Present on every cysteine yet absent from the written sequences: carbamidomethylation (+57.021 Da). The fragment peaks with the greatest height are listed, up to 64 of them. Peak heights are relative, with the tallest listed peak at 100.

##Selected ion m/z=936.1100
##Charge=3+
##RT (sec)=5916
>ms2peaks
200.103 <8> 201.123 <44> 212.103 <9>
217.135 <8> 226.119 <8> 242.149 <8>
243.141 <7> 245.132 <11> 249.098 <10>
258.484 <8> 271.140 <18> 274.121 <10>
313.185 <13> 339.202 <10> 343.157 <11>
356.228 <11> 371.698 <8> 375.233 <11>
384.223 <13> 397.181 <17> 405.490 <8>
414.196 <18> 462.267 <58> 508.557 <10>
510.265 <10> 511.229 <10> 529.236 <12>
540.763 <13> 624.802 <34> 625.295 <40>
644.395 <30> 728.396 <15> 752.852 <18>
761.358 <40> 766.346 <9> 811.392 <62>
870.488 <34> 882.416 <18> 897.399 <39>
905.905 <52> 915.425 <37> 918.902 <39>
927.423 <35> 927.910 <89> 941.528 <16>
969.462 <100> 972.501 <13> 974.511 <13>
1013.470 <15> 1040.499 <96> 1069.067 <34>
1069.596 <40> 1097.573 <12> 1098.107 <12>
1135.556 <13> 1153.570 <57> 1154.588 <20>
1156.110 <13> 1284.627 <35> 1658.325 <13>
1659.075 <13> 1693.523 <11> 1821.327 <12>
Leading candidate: WSPTGPGTNNPNAN[+0.9840]LMLASASFDSTVR (confidence 0.20); alternatively WSPTGPGTNNPN[+0.9840]ANLMLASASFDSTVR (confidence 0.20); alternatively WSPTGPGTN[+0.9840]NPNANLMLASASFDSTVR (confidence 0.15); alternatively WSPTGPGTNN[+0.9840]PNANLMLASASFDSTVR (confidence 0.15); alternatively something unlisted (confidence 0.30)
Precursor neutral mass: 2805.308 Da
Peak identities for the leading candidate:
internal-GPG	212.10
b2	274.12
y3	375.23
internal-NPNA	397.18
internal-NAN[+0.9840]L	414.20
y4	462.27
b5-H2O	511.23
b5	529.24
b8-H2O	766.35
y7	811.39
y8	882.42
y9	969.46
y10	1040.50
y11-H2O	1135.56
y11	1153.57
y12	1284.63

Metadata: The sample was prepared from Homo sapiens. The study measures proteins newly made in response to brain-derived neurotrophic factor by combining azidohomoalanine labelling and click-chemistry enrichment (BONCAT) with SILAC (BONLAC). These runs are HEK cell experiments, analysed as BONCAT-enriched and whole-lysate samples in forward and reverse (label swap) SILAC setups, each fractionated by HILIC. The enzyme used for digestion was trypsin. Ions fragmented via HCD.